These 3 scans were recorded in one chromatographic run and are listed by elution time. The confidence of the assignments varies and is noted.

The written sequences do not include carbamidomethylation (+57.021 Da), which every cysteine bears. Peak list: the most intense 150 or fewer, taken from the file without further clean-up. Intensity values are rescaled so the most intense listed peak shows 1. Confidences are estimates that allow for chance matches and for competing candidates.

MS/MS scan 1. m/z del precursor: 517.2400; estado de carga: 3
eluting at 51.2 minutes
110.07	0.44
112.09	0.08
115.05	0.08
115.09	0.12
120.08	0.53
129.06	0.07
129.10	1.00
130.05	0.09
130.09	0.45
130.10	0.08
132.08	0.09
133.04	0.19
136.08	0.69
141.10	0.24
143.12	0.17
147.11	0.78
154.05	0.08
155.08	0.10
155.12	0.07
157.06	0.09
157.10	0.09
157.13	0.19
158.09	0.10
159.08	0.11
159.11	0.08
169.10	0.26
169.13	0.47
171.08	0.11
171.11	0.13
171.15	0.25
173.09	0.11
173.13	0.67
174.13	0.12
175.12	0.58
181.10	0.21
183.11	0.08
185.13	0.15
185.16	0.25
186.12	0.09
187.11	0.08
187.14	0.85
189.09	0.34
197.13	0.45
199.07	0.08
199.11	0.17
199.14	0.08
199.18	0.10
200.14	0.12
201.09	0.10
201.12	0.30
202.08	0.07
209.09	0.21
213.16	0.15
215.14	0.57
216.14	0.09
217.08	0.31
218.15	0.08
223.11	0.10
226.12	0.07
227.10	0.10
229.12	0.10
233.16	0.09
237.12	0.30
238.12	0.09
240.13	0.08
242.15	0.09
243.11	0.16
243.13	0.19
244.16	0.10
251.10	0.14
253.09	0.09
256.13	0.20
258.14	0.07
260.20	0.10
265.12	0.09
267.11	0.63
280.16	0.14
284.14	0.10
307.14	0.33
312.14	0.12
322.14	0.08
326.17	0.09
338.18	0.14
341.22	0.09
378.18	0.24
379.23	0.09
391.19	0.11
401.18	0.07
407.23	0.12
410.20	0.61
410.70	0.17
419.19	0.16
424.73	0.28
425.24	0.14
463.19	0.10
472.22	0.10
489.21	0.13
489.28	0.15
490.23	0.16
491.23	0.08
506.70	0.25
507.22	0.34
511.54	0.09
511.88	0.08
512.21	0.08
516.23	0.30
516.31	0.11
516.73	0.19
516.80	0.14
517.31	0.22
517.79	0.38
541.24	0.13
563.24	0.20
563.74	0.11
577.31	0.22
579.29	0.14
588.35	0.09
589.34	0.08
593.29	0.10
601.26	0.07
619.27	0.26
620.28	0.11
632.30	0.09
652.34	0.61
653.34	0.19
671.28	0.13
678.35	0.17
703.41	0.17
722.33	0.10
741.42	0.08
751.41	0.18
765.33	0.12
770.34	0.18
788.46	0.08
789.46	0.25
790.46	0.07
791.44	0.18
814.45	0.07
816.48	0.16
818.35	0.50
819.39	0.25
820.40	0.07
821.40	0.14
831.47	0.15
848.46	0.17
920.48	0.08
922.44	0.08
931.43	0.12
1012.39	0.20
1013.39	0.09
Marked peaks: 147.11 -> y1 +K, 307.14 -> y2 +C, 541.24 -> y4 +SF, 765.33 -> y6 +SH, 463.19 -> y7^2 +C, 1012.39 -> y8 +S, 506.70 -> y8^2, 563.24 -> y9^2 +L, 227.10 -> b2 +EP, 326.17 -> b3 +V, 129.10 -> y1-H2O, 130.09 -> y1-NH3, 209.09 -> b2-H2O, 407.23 -> b4-H2O, 199.11 -> a2, 110.07 -> imm(H), 120.08 -> imm(F), 133.04 -> imm(C(cam)), 563.74 -> y9^2 13C, 1013.39 -> y8 13C
Putative peptide: EPVVLSCSHSFCK - highly likely, 90%

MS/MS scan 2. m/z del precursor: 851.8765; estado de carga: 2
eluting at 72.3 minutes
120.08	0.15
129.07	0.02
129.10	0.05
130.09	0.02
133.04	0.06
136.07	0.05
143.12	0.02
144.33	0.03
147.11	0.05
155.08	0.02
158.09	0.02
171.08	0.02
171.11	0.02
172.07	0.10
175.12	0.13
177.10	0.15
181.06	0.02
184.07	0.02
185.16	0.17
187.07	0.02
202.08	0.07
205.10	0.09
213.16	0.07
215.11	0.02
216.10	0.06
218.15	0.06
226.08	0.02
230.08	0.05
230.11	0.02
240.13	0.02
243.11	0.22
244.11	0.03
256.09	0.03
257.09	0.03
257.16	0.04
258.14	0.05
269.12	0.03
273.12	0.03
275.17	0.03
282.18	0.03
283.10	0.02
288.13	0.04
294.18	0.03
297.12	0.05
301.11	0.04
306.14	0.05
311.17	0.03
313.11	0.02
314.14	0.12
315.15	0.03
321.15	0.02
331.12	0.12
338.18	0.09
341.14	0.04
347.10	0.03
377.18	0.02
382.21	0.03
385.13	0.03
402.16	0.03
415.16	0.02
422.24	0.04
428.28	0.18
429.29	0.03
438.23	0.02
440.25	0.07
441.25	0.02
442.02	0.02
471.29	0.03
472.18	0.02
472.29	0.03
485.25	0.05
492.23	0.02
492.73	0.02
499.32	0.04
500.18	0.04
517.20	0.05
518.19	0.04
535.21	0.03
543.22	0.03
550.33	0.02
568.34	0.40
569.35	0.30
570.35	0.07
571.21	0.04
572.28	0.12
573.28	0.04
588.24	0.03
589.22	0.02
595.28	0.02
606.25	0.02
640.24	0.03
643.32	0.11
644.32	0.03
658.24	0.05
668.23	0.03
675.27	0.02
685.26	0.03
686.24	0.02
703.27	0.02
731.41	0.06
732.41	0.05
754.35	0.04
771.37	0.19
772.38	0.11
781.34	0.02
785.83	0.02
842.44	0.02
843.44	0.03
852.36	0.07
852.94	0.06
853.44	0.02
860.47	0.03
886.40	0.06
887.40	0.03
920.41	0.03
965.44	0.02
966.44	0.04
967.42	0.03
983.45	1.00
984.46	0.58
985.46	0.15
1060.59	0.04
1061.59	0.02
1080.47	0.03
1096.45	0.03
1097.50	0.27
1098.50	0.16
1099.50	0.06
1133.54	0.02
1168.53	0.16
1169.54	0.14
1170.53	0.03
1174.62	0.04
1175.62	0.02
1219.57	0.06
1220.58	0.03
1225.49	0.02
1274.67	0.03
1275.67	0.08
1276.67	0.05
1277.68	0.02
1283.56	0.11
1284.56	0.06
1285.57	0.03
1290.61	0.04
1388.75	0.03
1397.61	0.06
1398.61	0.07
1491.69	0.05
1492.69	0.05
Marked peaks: -
Putative peptide: not identified
Several fragments fit a peptide of similar m/z: NGAALTNSIQYPPVQK (2+), giving 147.11 -> y1, 172.07 -> b2, 243.11 -> b3, 275.17 -> y2, 314.14 -> b4, 471.29 -> y4, 568.34 -> y5, 731.41 -> y6, 842.44 -> b9, 1274.67 -> y11

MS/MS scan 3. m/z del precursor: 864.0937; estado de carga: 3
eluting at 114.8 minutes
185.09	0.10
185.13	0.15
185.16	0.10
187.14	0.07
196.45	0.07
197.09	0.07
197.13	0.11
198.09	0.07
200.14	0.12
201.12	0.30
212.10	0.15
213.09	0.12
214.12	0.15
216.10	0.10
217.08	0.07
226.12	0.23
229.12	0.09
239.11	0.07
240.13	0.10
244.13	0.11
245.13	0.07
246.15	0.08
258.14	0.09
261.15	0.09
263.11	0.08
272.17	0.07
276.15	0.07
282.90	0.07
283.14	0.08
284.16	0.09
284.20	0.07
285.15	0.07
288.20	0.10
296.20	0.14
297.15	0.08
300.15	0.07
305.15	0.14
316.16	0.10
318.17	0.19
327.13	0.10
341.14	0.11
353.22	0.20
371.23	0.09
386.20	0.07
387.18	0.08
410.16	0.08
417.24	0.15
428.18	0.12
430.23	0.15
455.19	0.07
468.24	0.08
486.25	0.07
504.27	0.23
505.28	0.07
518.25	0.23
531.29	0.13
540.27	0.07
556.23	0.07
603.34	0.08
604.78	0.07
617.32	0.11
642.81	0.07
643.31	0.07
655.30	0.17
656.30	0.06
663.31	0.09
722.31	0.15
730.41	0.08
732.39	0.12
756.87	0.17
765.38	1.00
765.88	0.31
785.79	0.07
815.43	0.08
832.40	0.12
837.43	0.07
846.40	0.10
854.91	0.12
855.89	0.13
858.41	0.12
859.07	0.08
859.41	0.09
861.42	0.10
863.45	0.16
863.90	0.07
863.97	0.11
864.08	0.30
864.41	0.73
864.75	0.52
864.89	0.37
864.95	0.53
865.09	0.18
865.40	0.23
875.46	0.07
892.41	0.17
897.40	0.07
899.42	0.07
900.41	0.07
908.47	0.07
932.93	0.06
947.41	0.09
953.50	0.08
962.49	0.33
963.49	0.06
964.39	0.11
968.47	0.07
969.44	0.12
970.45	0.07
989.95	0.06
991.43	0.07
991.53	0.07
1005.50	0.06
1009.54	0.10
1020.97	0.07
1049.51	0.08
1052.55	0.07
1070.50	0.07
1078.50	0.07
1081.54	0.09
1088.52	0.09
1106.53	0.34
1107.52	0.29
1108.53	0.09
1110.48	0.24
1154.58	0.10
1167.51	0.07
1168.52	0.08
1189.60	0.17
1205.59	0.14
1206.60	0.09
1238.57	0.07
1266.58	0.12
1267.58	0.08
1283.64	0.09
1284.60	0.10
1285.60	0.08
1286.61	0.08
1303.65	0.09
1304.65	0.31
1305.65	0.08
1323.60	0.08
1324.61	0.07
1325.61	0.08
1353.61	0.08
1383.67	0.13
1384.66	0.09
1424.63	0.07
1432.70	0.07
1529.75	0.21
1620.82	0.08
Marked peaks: -
Putative peptide: no reliable match

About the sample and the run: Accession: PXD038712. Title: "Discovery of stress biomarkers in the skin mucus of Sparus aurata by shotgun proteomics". Source species: Sparus aurata. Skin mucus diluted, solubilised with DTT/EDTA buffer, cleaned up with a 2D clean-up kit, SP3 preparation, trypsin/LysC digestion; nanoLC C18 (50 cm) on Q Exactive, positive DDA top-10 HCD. Sample conditions: material: skin mucus; treatment: hypoxia. Digestion of the proteins employed trypsin. Instrument | Q Exactive.